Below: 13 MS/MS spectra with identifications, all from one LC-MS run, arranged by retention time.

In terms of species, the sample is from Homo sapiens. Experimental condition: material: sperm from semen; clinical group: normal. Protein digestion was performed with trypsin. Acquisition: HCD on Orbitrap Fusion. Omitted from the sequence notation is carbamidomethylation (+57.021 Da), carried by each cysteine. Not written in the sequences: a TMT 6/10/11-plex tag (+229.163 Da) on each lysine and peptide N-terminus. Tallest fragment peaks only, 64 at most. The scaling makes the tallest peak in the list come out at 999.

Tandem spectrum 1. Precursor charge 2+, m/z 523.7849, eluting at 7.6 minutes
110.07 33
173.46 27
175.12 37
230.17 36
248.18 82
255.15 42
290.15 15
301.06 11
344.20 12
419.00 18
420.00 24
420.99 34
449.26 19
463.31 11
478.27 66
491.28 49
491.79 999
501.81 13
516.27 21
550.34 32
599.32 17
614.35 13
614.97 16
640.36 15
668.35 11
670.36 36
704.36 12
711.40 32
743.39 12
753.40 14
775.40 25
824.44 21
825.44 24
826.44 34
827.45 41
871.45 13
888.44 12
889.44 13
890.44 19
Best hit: M[+15.9949]AAQGAPR
Posterior probability: 90%
Lower-ranked matches: none close
Chemical formula: C40[13C]4H76N13[15N]O13S
Monoisotopic mass: 1045.5542 Da
Precursor error: +1.0 ppm
Peak labels: 175.12 -> y1, 230.17 -> tag ion, 255.15 -> y2-NH3, 491.28 -> a3, 491.79 -> p-CH4SO^2+, 599.32 -> y6, 640.36 -> b5-CH4SO, 670.36 -> y7, 704.36 -> b5, 711.40 -> b6-CH4SO, 775.40 -> b6

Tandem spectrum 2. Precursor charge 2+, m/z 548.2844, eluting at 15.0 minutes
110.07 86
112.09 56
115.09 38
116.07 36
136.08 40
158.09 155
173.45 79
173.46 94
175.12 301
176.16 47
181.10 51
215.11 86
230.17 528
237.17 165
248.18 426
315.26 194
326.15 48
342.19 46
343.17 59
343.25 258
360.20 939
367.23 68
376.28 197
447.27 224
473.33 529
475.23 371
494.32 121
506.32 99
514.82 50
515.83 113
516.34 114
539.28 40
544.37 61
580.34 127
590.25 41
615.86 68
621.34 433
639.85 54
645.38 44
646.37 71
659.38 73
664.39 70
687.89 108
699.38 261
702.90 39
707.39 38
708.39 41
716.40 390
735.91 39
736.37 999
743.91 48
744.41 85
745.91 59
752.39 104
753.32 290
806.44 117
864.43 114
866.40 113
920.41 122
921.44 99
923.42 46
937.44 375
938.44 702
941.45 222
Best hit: IYDDQGR
Posterior probability: 99%
Lower-ranked matches: none close
Chemical formula: C44[13C]4H75N12[15N]O16
Monoisotopic mass: 1094.5559 Da
Precursor error: -1.5 ppm
Peak labels: 112.09 -> R-NH3 immonium, 136.08 -> Y immonium, 158.09 -> y1-NH3, 175.12 -> y1, 215.11 -> y2-NH3, 230.17 -> tag ion, 315.26 -> a1, 342.19 -> y3-H2O, 343.17 -> y3-NH3, 343.25 -> b1, 360.20 -> y3, 475.23 -> y4, 506.32 -> b2, 539.28 -> p-H2O^2+, 590.25 -> y5, 621.34 -> b3, 736.37 -> b4, 753.32 -> y6, 864.43 -> b5

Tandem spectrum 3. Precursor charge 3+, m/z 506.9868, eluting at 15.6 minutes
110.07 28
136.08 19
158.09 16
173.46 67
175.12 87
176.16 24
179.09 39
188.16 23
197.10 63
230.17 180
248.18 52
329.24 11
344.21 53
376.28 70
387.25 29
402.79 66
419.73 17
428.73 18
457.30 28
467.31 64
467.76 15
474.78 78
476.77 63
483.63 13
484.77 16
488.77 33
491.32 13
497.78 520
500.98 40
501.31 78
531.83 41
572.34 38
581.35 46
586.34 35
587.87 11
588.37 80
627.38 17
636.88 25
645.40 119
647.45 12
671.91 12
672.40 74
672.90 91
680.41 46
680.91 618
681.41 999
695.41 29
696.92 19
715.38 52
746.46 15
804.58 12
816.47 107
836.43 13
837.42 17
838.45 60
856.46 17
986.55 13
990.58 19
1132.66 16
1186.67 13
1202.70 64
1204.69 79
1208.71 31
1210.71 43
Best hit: NLEEAKK
Posterior probability: 90%
Lower-ranked matches: none close
Chemical formula: C59[13C]12H122N13[15N]3O19
Monoisotopic mass: 1517.9386 Da
Precursor error: -0.0 ppm
Peak labels: 230.17 -> tag ion, 344.21 -> b1, 376.28 -> y1, 402.79 -> y3^2+, 457.30 -> b2, 467.31 -> y4^2+, 500.98 -> p-H2O^3+, 501.31 -> p-NH3^3+, 531.83 -> y5^2+, 572.34 -> b6^2+, 586.34 -> b3, 588.37 -> y6^2+, 715.38 -> b4, 804.58 -> y3

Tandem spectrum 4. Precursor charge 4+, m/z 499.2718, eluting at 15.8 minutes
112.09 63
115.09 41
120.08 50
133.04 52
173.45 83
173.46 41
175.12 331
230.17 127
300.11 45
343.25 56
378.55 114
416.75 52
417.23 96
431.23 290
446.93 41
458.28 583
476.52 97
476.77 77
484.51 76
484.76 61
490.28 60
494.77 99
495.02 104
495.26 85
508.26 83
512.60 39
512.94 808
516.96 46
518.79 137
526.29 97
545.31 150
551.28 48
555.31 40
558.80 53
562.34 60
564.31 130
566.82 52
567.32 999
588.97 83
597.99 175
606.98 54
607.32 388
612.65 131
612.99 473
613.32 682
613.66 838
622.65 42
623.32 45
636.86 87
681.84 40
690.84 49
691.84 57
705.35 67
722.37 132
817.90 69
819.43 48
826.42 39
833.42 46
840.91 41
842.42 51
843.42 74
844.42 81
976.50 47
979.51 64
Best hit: LDSCRPGFGKNER
Posterior probability: 99%
Lower-ranked matches: none close
Chemical formula: C79[13C]8H142N24[15N]2O25S
Monoisotopic mass: 1993.0569 Da
Precursor error: +0.6 ppm
Peak labels: 112.09 -> R-NH3 immonium, 120.08 -> F immonium, 133.04 -> C(cam) immonium, 175.12 -> y1, 230.17 -> tag ion, 343.25 -> b1, 378.55 -> y8^3+, 416.75 -> y5^2+, 431.23 -> b5^2+, 458.28 -> b2, 490.28 -> y6^2+, 494.77 -> p-H2O^4+, 495.02 -> p-NH3^4+, 508.26 -> b7^2+, 512.94 -> y11^3+, 518.79 -> y7^2+, 526.29 -> b10^3+, 545.31 -> b3, 551.28 -> y12^3+, 558.80 -> y8-NH3^2+, 564.31 -> b11^3+, 567.32 -> y8^2+, 607.32 -> b12^3+, 636.86 -> y9-NH3^2+, 705.35 -> b4, 817.90 -> y12-NH3^2+, 826.42 -> y12^2+, 844.42 -> b5-NH3

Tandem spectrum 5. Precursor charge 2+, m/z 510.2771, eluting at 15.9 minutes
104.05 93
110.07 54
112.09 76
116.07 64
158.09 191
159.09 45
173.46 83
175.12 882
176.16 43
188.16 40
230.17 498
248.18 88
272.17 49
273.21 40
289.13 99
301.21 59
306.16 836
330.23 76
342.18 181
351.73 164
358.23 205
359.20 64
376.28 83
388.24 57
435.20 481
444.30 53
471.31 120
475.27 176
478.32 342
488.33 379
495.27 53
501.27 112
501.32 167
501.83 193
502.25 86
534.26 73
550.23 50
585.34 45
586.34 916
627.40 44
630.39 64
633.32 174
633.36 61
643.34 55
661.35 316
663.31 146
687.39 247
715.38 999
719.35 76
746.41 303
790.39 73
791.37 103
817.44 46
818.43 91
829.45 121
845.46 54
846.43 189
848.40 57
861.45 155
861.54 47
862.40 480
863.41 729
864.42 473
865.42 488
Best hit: ASSWPSR
Posterior probability: 95%
Lower-ranked matches: none close
Chemical formula: C42[13C]4H71N12[15N]O13
Monoisotopic mass: 1018.5399 Da
Precursor error: -0.2 ppm
Peak labels: 112.09 -> R-NH3 immonium, 158.09 -> y1-NH3, 159.09 -> W immonium, 175.12 -> y1, 230.17 -> tag ion, 273.21 -> a1, 301.21 -> b1, 342.18 -> y3-NH3, 359.20 -> y3, 388.24 -> b2, 475.27 -> b3, 501.27 -> p-H2O^2+, 643.34 -> b4-H2O, 661.35 -> b4, 719.35 -> y6
Probably co-isolated: CGSVLVR [z=2] - 534.26 -> b3, 630.39 -> y6, 633.32 -> b4, 746.41 -> b5

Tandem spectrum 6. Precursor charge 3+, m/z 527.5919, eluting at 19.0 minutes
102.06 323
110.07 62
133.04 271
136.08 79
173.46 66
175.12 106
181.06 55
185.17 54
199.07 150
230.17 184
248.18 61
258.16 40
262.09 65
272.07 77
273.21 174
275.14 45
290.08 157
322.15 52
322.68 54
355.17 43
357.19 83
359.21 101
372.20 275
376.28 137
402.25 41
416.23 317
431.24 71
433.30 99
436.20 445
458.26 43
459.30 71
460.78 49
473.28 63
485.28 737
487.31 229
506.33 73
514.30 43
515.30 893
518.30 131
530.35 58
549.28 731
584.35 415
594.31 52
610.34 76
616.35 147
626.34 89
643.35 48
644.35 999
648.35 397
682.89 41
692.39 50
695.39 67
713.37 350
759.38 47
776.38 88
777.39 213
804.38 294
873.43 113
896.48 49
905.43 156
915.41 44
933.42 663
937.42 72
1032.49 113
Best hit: EGVECEVINM[+15.9949]R
Posterior probability: 99%
Lower-ranked matches: none close
Chemical formula: C61[13C]4H110N17[15N]O23S2
Monoisotopic mass: 1579.7537 Da
Precursor error: +0.1 ppm
Peak labels: 102.06 -> E immonium, 133.04 -> C(cam) immonium, 175.12 -> y1, 230.17 -> tag ion, 258.16 -> y2-CH4SO, 262.09 -> internal NM[+15.9949], 272.07 -> internal EC-H2O, 275.14 -> y4^2+, 290.08 -> internal EC, 322.15 -> y2, 359.21 -> b1, 372.20 -> y3-CH4SO, 416.23 -> b2, 436.20 -> y3, 485.28 -> y4-CH4SO, 487.31 -> a3, 515.30 -> b3, 549.28 -> y4, 584.35 -> y5-CH4SO, 616.35 -> a4, 626.34 -> b4-H2O, 644.35 -> b4, 648.35 -> y5, 759.38 -> y6-H2O, 776.38 -> a5, 777.39 -> y6, 804.38 -> b5, 873.43 -> y7-CH4SO, 905.43 -> a6, 915.41 -> b6-H2O, 933.42 -> b6, 937.42 -> y7, 1032.49 -> b7

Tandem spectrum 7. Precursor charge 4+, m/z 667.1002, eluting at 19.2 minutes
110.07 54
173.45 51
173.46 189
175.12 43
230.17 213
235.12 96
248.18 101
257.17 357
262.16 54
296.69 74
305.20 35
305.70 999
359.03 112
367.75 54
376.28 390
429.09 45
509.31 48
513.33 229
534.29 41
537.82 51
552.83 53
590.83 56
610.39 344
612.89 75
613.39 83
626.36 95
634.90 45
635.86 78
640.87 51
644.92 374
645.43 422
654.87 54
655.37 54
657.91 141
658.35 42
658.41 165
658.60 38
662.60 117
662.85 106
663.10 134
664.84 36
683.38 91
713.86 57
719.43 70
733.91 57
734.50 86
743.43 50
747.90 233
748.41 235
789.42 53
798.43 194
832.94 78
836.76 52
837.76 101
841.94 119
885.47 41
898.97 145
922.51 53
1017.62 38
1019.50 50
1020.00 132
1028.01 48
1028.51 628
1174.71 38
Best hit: FKPGESFGGETSNSGDPHK
Posterior probability: 99%
Lower-ranked matches: none close
Chemical formula: C109[13C]12H184N27[15N]3O37
Monoisotopic mass: 2664.3752 Da
Precursor error: -1.3 ppm
Peak labels: 110.07 -> H immonium, 230.17 -> tag ion, 235.12 -> internal PH, 257.17 -> y2^2+, 305.70 -> y3^2+, 367.75 -> b2^2+, 376.28 -> y1, 509.31 -> b5^2+, 513.33 -> y2, 552.83 -> b6^2+, 610.39 -> y3, 626.36 -> b7^2+, 654.87 -> b8^2+, 655.37 -> b8^2+ isotope, 662.60 -> p-H2O^4+, 662.85 -> p-NH3^4+, 663.10 -> p-NH3^4+ isotope, 683.38 -> b9^2+, 734.50 -> b2, 747.90 -> b10^2+, 748.41 -> b10^2+ isotope, 789.42 -> b11-H2O^2+, 798.43 -> b11^2+, 832.94 -> b12-H2O^2+, 841.94 -> b12^2+, 898.97 -> b13^2+, 1017.62 -> b5, 1019.50 -> b16-H2O^2+, 1020.00 -> b16-NH3^2+, 1028.51 -> b16^2+

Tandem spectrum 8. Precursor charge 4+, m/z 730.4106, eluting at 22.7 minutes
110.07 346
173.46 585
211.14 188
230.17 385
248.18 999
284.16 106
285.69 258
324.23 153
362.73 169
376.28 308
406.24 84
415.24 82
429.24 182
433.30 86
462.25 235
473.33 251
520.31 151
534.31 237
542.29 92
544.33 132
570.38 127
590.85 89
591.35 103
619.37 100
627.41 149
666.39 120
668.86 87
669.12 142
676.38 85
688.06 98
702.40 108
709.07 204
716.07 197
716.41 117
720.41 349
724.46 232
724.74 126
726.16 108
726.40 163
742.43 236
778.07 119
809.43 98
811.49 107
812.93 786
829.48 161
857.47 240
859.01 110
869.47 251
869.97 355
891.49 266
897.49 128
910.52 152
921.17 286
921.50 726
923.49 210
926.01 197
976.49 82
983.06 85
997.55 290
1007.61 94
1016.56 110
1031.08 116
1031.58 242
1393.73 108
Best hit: NLSPTPASPNQGPPPQVPVSPGPPK
Posterior probability: 99%
Lower-ranked matches: none close
Chemical formula: C126[13C]8H214N32[15N]2O38
Monoisotopic mass: 2917.6067 Da
Precursor error: +2.2 ppm
Peak labels: 230.17 -> tag ion, 284.16 -> internal PVS, 285.69 -> y3^2+, 362.73 -> y5^2+, 376.28 -> y1, 406.24 -> y6^2+, 473.33 -> y2, 544.33 -> b3, 570.38 -> y3, 627.41 -> y4, 724.46 -> y5, 726.16 -> p-NH3^4+, 726.40 -> p-NH3^4+ isotope, 742.43 -> b5, 811.49 -> y6, 910.52 -> b7, 997.55 -> b8, 1007.61 -> y8, 1393.73 -> b12

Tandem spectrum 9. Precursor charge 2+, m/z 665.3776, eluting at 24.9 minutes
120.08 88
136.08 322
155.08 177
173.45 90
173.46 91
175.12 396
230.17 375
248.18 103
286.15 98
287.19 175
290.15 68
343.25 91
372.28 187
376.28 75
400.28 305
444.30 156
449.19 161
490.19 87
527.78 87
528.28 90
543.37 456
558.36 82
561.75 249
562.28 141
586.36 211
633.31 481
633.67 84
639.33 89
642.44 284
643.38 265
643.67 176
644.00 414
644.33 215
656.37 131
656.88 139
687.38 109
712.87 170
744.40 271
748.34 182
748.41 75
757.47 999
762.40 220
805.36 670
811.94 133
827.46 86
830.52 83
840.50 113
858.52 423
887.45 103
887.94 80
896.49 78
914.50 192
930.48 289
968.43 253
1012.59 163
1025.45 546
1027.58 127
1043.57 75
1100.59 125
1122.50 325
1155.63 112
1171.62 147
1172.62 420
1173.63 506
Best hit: GLWGPSSLQR
Posterior probability: 99%
Lower-ranked matches: none close
Chemical formula: C57[13C]4H97N16[15N]O16
Monoisotopic mass: 1328.7404 Da
Precursor error: +0.2 ppm
Peak labels: 175.12 -> y1, 230.17 -> tag ion, 286.15 -> y2-NH3, 287.19 -> b1, 372.28 -> a2, 400.28 -> b2, 558.36 -> a3, 586.36 -> b3, 643.38 -> b4, 656.37 -> p-H2O^2+, 656.88 -> p-H2O^2+ isotope, 687.38 -> y6, 744.40 -> y7, 827.46 -> b6, 896.49 -> b7-H2O, 914.50 -> b7, 930.48 -> y8, 1027.58 -> b8, 1043.57 -> y9, 1155.63 -> b9

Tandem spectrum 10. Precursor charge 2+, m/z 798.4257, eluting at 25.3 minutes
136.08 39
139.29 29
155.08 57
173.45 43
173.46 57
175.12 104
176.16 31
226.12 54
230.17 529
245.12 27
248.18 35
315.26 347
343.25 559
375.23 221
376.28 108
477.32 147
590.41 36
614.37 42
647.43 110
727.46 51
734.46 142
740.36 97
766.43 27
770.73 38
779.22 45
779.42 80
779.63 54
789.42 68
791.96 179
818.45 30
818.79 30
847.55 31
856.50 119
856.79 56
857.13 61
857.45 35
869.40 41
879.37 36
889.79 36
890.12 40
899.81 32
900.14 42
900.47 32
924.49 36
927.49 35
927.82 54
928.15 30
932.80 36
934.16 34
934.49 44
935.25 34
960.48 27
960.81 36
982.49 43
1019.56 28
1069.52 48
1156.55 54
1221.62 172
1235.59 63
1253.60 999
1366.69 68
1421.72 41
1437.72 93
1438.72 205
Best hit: LPSSIEYSDLSR
Posterior probability: 99%
Lower-ranked matches: none close
Chemical formula: C67[13C]4H115N16[15N]O24
Monoisotopic mass: 1594.8405 Da
Precursor error: -2.3 ppm
Peak labels: 136.08 -> Y immonium, 175.12 -> y1, 230.17 -> tag ion, 245.12 -> y2-NH3, 315.26 -> a1, 343.25 -> b1, 375.23 -> y3, 614.37 -> b4, 727.46 -> b5, 740.36 -> y6, 789.42 -> p-H2O^2+, 856.50 -> b6, 869.40 -> y7, 982.49 -> y8, 1019.56 -> b7, 1069.52 -> y9, 1156.55 -> y10, 1221.62 -> b9, 1235.59 -> y11-H2O, 1253.60 -> y11

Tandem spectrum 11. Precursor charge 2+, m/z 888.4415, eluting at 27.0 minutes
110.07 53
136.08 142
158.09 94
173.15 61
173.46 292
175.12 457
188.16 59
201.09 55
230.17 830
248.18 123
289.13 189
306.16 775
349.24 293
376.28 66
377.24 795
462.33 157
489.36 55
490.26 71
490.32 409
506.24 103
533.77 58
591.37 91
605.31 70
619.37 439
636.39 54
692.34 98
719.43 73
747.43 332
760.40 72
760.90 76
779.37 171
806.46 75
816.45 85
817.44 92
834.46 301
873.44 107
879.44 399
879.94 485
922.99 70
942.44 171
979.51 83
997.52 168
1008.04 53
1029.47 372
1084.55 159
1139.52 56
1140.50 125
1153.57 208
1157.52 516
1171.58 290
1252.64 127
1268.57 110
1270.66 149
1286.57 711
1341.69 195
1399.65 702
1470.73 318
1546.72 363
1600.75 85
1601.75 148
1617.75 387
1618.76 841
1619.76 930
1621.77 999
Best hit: FIEQSYSSVAEMR
Posterior probability: 99%
Lower-ranked matches: none close
Chemical formula: C75[13C]4H123N18[15N]O25S
Monoisotopic mass: 1774.8763 Da
Precursor error: -4.4 ppm
Peak labels: 136.08 -> Y immonium, 158.09 -> y1-NH3, 175.12 -> y1, 201.09 -> internal AE, 230.17 -> tag ion, 289.13 -> y2-NH3, 306.16 -> y2, 349.24 -> a1, 377.24 -> b1, 462.33 -> a2, 490.32 -> b2, 506.24 -> y4, 591.37 -> a3, 605.31 -> y5, 619.37 -> b3, 692.34 -> y6, 719.43 -> a4, 747.43 -> b4, 779.37 -> y7, 806.46 -> a5, 816.45 -> b5-H2O, 817.44 -> b5-NH3, 834.46 -> b5, 879.44 -> p-H2O^2+, 879.94 -> p-NH3^2+, 942.44 -> y8, 979.51 -> b6-H2O, 997.52 -> b6, 1029.47 -> y9, 1084.55 -> b7, 1139.52 -> y10-H2O, 1140.50 -> y10-NH3, 1153.57 -> b8-H2O, 1157.52 -> y10, 1171.58 -> b8, 1252.64 -> b9-H2O, 1268.57 -> y11-H2O, 1270.66 -> b9, 1286.57 -> y11, 1341.69 -> b10, 1399.65 -> y12, 1470.73 -> b11

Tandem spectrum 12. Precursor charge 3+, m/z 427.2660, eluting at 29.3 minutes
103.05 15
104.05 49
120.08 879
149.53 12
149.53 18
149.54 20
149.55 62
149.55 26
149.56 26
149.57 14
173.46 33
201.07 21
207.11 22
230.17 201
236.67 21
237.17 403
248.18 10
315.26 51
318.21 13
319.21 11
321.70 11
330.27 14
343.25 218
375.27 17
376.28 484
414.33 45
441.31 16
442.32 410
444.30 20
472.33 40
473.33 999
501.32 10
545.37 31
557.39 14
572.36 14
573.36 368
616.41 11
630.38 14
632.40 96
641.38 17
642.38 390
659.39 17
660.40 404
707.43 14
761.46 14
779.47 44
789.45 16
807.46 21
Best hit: LVMSFPK
Posterior probability: 99%
Lower-ranked matches: none close
Chemical formula: C55[13C]8H104N10[15N]2O13S
Monoisotopic mass: 1278.7776 Da
Precursor error: -1.1 ppm
Peak labels: 104.05 -> M immonium, 120.08 -> F immonium, 230.17 -> tag ion, 237.17 -> y2^2+, 315.26 -> a1, 343.25 -> b1, 376.28 -> y1, 414.33 -> a2, 442.32 -> b2, 473.33 -> y2, 545.37 -> a3, 573.36 -> b3, 632.40 -> a4, 642.38 -> b4-H2O, 660.40 -> b4, 707.43 -> y4, 779.47 -> a5, 789.45 -> b5-H2O, 807.46 -> b5

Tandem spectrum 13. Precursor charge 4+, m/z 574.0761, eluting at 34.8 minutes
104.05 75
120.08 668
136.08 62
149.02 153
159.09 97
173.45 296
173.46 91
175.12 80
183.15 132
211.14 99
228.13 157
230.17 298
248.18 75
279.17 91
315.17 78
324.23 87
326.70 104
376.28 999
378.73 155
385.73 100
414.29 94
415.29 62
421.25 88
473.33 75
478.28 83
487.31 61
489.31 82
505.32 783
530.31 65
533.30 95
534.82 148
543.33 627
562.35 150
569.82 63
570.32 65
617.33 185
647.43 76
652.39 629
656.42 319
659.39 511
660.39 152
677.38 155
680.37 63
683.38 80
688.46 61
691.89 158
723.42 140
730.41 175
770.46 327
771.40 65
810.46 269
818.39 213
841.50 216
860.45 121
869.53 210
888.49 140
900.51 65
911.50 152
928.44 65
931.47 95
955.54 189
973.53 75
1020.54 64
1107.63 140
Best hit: IAELNANLSNLTSAFEK
Posterior probability: 99%
Lower-ranked matches: none close
Chemical formula: C96[13C]8H171N23[15N]2O32
Monoisotopic mass: 2292.2731 Da
Precursor error: +1.0 ppm
Peak labels: 120.08 -> F immonium, 228.13 -> internal LN, 230.17 -> tag ion, 315.17 -> internal NLS, 326.70 -> y3^2+, 376.28 -> y1, 414.29 -> b2, 487.31 -> y2-H2O, 505.32 -> y2, 543.33 -> b3, 569.82 -> y8^2+, 570.32 -> y8^2+ isotope, 652.39 -> y3, 656.42 -> b4, 723.42 -> y4, 770.46 -> b5, 810.46 -> y5, 841.50 -> b6, 911.50 -> y6, 955.54 -> b7